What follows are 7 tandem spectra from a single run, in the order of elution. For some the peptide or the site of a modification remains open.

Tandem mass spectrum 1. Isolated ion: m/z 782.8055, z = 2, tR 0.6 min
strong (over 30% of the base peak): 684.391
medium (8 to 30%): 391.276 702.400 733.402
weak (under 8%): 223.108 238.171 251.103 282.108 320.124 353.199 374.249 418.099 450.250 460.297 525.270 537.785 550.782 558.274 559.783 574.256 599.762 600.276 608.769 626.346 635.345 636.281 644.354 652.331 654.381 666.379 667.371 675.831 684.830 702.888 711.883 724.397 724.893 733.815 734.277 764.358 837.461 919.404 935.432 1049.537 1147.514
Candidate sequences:
1) SYS[+79.9663]PDGK[+4.0251]ES[+79.9663]PSDK[+4.0251] (medium)
Peak labels: 223.11 (a2), 251.10 (b2), 320.12 (b3-H3PO4), 353.20 (y3), 418.10 (b3), 450.25 (y4), 525.27 (y10-H3PO4++), 574.26 (y10++), 608.77 (y11-H3PO4++), 733.82 (prec-H3PO4++), 837.46 (y8-H3PO4), 935.43 (y8), 1049.54 (y10-H3PO4), 1147.51 (y10)

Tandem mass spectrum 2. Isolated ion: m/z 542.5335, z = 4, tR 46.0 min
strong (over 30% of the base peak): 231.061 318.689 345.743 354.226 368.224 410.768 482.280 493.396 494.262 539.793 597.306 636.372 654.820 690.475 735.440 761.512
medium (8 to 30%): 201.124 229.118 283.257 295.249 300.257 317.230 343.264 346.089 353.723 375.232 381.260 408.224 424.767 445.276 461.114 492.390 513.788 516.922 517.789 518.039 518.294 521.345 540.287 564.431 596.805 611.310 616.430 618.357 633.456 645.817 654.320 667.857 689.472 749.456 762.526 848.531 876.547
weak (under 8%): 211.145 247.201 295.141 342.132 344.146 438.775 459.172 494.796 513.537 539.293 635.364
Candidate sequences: not identified

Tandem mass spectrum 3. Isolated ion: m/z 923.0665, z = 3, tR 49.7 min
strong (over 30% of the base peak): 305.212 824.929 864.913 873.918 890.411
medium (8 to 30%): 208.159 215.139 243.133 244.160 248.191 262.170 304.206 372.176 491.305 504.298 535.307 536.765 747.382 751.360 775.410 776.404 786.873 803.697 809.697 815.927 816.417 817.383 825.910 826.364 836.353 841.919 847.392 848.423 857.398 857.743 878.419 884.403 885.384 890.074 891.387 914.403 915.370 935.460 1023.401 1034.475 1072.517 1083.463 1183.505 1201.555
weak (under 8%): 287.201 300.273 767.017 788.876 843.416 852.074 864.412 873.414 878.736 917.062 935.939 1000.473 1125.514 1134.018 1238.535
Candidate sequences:
1) LEEK[+4.0251]S[+79.9663]EDS[+79.9663]IAGSGVEHSTPDTEPGK[+4.0251] (high)
PTMs: a SILAC label on K4, phosphorylation on S5, phosphorylation on S8 and a SILAC label on K25
Calculated mass: 2766.1762 Da
Backbone bonds with an ion: 15 of 24
Peak labels: 208.16 (y2), 215.14 (a2), 243.13 (b2), 244.16 (internal EK[+4.0251]-H2O), 262.17 (internal EK[+4.0251]), 287.20 (y3-H2O), 305.21 (y3), 372.18 (b3), 504.30 (b4), 535.31 (y5), 536.77 (y10++), 747.38 (y7), 751.36 (y15++), 786.87 (y16++), 817.38 (b7-H3PO4), 843.42 (y17++), 848.42 (y8), 890.41 (prec-H3PO4+++), 915.37 (b7), 917.06 (prec-H2O+++), 935.46 (y9), 1072.52 (y10), 1083.46 (y21-H3PO4++), 1201.56 (y11)

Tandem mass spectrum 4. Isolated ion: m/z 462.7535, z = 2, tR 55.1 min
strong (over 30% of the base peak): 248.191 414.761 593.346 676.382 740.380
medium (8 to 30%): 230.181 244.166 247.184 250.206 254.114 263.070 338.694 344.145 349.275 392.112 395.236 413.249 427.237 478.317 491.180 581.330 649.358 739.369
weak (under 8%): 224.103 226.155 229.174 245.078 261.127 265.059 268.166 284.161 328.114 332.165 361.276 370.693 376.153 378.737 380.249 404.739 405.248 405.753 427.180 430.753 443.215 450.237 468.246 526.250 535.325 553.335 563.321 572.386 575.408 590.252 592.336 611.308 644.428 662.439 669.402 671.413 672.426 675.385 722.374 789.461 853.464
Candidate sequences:
1) ALM[+15.9949]DEVVK[+4.0251] (high)
PTMs: oxidation on M3 and a SILAC label on K8
Calculated mass: 923.4936 Da
Backbone bonds with an ion: 6 of 7
Peak labels: 250.21 (y2), 268.17 (b3-CH4SO), 332.17 (b3), 338.69 (y6-CH4SO++), 344.15 (internal DEV), 349.28 (y3), 370.69 (y6++), 376.15 (internal LM[+15.9949]D), 392.11 (internal M[+15.9949]DE), 395.24 (y7-CH4SO++), 427.24 (y7++), 430.75 (prec-CH4SO++), 443.22 (internal DEVV), 478.32 (y4), 491.18 (internal M[+15.9949]DEV), 593.35 (y5), 611.31 (b6-CH4SO), 676.38 (y6-CH4SO), 722.37 (y6-H2O), 740.38 (y6), 789.46 (y7-CH4SO), 853.46 (y7)

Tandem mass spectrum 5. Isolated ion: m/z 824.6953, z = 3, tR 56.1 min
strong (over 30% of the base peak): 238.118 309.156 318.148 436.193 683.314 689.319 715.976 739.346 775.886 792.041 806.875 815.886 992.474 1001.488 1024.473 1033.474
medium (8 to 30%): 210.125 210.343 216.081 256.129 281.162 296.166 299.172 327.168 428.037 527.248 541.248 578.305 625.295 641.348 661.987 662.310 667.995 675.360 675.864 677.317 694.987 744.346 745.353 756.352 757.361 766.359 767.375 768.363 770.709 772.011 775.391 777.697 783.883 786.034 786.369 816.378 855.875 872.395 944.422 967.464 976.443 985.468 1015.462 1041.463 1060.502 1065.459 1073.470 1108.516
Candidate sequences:
1) ASPAPGS[+79.9663]GHPEGPGAHLDM[+15.9949]NSLDR[+6.0201] (medium)
2) ASPAPGSGHPEGPGAHLDM[+15.9949]NS[+79.9663]LDR[+6.0201] (very low)
Peak labels, taking the likeliest candidate: 238.12 (b3-H2O), 256.13 (b3), 296.17 (y2), 299.17 (a4), 309.16 (b4-H2O), 327.17 (b4), 739.35 (y6-H2O), 744.35 (b9-H3PO4), 757.36 (y6), 772.01 (y22+++), 783.88 (y15-CH4SO++), 792.04 (prec-H3PO4+++), 806.88 (y15-H2O++), 815.89 (y15++), 872.40 (y7), 967.46 (y8-H2O), 985.47 (y8), 1024.47 (y20-H3PO4++), 1041.46 (y20-CH4SO++), 1073.47 (y20++), 1108.52 (y22-H3PO4++)

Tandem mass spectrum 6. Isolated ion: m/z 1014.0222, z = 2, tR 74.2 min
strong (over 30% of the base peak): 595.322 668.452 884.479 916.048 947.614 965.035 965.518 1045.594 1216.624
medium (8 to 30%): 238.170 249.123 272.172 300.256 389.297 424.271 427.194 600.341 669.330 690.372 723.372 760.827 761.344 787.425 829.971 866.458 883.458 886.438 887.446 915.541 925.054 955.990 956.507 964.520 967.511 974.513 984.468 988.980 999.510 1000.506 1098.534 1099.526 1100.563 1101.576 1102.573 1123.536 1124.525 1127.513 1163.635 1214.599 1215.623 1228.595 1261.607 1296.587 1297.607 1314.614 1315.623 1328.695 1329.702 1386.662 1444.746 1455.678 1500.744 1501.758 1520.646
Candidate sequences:
1) LLR[+6.0201]PLS[+79.9663]PVT[+79.9663]PPPPNSGSK[+4.0251] (fairly high)
PTMs: a heavy SILAC label on R3, phosphorylation on S6, phosphorylation on T9 and a SILAC label on K18
Calculated mass: 2026.0299 Da
Backbone bonds with an ion: 6 of 17
Peak labels: 238.17 (y2), 389.30 (b3), 668.45 (b6-H3PO4), 690.37 (y7), 787.43 (y8), 884.48 (y9), 886.44 (b16-H2O++), 965.04 (prec-H3PO4++), 967.51 (y10-H3PO4), 1045.59 (b9-H3PO4), 1163.64 (y12-H3PO4), 1261.61 (y12)

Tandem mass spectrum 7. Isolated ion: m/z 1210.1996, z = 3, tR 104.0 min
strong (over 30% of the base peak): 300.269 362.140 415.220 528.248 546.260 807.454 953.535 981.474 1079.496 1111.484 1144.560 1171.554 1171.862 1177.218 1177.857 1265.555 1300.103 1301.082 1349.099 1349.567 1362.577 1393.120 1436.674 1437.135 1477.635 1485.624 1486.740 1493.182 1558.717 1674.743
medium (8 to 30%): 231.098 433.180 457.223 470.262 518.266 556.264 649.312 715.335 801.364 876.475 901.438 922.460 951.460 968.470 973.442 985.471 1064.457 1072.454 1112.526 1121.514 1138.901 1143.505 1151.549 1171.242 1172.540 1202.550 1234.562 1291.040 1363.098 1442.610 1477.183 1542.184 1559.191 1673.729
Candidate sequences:
1) AITEMISWMNNVEHQTSDEDSVHS[+79.9663]PSSASQVK[+4.0251] (fairly high)
PTMs: phosphorylation on S24 and a SILAC label on K32
Calculated mass: 3627.5797 Da
Backbone bonds with an ion: 7 of 31
Peak labels: 362.14 (internal TEM), 415.22 (b4), 518.27 (a5), 528.25 (b5-H2O), 546.26 (b5), 556.26 (y10++), 649.31 (y12++), 807.45 (y8), 876.48 (y9-H3PO4), 1111.48 (y20-NH3++), 1234.56 (y23-H3PO4++), 1300.10 (y24-H3PO4++), 1349.10 (y24++), 1362.58 (b24-H3PO4++), 1393.12 (y25-H3PO4++), 1436.67 (y26-H3PO4++), 1485.62 (y26++), 1493.18 (y27-H3PO4++), 1542.18 (y27++), 1558.72 (y15-H3PO4), 1673.73 (y30-H3PO4++)

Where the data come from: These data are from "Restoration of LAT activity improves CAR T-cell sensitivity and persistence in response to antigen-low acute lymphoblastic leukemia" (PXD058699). Origin (species): Homo sapiens. SDS/TCEP lysis, SP3 digestion with Lys-C/trypsin, TiO2 then Fe-NTA phosphopeptide enrichment, high-pH C18 fractionation into 12 concatenated fractions; SILAC (light/medium/heavy) analysed on Q Exactive HF-X. The sample: strain: Jurkat (CD22BBz CAR clone) co-incubated with NALM6; material: cells; time: 15 min co-incubation; extract: phosphopeptides (TiO2 and Fe-NTA enrichment); fraction: high pH fraction 5. Cleaved with trypsin. Instrument = Q Exactive HF-X; fragmentation = HCD.